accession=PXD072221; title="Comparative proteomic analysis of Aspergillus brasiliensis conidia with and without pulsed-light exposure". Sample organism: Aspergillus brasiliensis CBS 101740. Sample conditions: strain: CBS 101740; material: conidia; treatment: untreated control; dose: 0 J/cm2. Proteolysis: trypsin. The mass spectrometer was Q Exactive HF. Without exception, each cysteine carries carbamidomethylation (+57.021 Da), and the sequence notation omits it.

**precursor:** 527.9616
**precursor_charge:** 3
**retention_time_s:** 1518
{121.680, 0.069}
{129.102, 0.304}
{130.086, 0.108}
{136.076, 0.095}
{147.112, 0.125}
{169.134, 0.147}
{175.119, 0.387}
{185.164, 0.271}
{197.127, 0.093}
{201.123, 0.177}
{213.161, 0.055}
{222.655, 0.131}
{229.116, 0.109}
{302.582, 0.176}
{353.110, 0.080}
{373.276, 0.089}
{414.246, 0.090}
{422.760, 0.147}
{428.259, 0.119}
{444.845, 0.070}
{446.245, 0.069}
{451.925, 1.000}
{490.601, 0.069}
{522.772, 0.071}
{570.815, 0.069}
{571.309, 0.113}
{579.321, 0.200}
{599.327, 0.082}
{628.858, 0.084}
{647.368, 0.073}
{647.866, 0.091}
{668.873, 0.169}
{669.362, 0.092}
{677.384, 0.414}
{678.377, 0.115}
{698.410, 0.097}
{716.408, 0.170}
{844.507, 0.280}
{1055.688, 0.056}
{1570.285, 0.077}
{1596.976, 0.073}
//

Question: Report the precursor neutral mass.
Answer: The m/z less the proton mass (1.00728), all multiplied by 3, is 1580.863 Da.

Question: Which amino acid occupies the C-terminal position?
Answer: Residue: arginine (R).

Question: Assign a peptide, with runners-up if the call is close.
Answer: IDPVIGREEEIRR
Confidence: 99%

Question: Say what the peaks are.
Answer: y11+++ 451.925, y11++ 677.384, y1 175.119, y9++ 579.321, a2 201.123, y11-NH3++ 668.873, y3++ 222.655, b2 229.116, y10++ 628.858, y8++ 522.772, y9-NH3++ 570.815